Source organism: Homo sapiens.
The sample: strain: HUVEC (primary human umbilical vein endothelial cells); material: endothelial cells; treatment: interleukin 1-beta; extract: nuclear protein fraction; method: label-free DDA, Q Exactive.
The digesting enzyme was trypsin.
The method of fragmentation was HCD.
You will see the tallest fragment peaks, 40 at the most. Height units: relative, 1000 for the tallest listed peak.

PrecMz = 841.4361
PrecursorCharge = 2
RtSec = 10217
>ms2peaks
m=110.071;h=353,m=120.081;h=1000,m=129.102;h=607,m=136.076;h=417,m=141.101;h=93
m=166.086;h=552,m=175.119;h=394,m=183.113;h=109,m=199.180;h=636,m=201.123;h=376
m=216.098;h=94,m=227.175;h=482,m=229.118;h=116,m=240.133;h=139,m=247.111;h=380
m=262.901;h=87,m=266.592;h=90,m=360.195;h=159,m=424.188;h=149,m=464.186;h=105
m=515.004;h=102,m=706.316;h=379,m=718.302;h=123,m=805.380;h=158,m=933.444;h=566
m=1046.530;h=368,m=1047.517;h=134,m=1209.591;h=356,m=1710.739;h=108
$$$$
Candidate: IIVM[+15.9949]YLQVLEC[+57.0215]ER
Conf.: 0.99
Formula: C74H124N18O22S2
Monoisotopic mass: 1680.8579 Da
Precursor error: -0.2 ppm
Share of listed intensity explained: 53%
Bond coverage: 8 of 12
Order not fixed by the main ion series: V3-M4, L9-E10, C11-E12
Matched peaks: 175.119 y(1)+, 464.186 y(3)+, 706.316 y(5)+, 805.380 y(6)+, 933.444 y(7)+, 1046.530 y(8)+, 1209.591 y(9)+, 227.175 b(2)+, 199.180 a(2)+, 247.111 int(VM[+15.9949]), 360.195 int(IVM[+15.9949]), 424.188 int(M[+15.9949]YL), 136.076 imm Y